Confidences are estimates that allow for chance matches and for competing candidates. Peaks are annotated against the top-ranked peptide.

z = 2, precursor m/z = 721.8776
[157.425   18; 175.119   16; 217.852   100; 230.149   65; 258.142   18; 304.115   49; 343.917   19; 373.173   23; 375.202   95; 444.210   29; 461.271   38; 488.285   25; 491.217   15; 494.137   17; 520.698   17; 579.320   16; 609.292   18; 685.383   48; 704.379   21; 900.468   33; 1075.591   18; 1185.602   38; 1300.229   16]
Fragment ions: 685.383 = y(6); 900.468 = y(8) +SQ; 1185.602 = y(11) +DAV; 258.142 = b(2) +[Carbamidomethyl]-SL; 373.173 = b(3) +D; 444.210 = b(4) +A; 230.149 = a(2)
Proposed sequence: [Carbamidomethyl]-SLDAVSQPAQELK - 0.25

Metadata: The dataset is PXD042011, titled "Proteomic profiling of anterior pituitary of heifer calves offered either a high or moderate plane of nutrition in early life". Sample species: Bos taurus. Recorded for this sample: material: anterior pituitary; time: 21 weeks of age. The digesting enzyme was trypsin. MS2 spectra: HCD, acquired on Q Exactive HF.